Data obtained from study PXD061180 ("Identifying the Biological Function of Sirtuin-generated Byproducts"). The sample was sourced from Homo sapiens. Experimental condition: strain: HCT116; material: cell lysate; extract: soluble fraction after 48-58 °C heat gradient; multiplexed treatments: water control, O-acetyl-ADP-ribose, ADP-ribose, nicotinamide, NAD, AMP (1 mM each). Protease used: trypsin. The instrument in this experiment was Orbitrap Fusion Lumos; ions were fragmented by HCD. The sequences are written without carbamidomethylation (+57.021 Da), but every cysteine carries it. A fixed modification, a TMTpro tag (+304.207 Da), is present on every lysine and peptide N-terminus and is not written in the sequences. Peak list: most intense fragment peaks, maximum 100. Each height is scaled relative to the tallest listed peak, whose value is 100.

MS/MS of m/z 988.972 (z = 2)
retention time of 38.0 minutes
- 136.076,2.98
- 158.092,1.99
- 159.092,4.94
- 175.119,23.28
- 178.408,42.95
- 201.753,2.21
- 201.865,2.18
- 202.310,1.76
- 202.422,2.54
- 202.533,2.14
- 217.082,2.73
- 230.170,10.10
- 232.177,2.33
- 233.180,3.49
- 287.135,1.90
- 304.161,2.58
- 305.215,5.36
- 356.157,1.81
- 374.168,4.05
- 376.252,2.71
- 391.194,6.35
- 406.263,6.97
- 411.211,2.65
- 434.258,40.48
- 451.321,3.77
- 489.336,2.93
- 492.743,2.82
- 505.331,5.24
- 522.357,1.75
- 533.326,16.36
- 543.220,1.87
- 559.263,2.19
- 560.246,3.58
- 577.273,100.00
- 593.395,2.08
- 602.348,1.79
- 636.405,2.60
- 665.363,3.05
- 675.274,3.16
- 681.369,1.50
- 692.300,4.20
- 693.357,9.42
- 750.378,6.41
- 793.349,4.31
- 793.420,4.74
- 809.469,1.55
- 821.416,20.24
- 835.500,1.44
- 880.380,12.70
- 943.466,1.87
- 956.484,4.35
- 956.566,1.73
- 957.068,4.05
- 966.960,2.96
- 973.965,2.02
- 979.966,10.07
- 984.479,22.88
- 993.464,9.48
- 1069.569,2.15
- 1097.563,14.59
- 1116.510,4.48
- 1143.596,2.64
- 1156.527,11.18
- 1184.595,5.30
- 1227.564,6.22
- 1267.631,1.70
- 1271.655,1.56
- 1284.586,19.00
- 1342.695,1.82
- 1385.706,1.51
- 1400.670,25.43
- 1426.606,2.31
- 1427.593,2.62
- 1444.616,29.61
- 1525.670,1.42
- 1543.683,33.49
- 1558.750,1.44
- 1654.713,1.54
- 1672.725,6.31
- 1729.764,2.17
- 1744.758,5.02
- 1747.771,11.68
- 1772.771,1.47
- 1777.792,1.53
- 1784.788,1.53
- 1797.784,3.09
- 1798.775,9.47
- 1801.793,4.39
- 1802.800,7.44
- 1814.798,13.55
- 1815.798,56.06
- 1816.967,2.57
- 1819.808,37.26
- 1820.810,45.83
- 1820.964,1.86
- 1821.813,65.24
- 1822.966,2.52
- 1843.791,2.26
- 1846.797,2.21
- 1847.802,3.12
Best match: EVCGAYLSTDWSER (confident)
Calculated mass: 1975.9270 Da
Matched intensity: 55%
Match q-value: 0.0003
From protein: TBC1 domain family member 24 (TBC1D24, Q9ULP9)
Protein positions: 402-415
Precursor neutral mass: 1975.929 Da
Annotation:
ion	m/z
immonium Y	136.08
y1-NH3	158.09
immonium W	159.09
y1	175.12
internal TD	217.08
y2-NH3	287.14
y2	304.16
tag ion	305.22
y3-NH3	374.17
y3	391.19
a1	406.26
b1	434.26
a2	505.33
b2	533.33
y4-H2O	559.26
y4-NH3	560.25
y4	577.27
a3	665.36
y5-NH3	675.27
y5	692.30
b3	693.36
b4	750.38
y6	793.35
a5	793.42
b5	821.42
y7	880.38
a6	956.48
p-H2O^2	979.97
b6	984.48
y8	993.46
a7	1069.57
b7	1097.56
y9	1156.53
b8	1184.60
y10	1227.56
b9-H2O	1267.63
y11	1284.59
b10	1400.67
y12-H2O	1426.61
y12-NH3	1427.59
y12	1444.62
y13-H2O	1525.67
y13	1543.68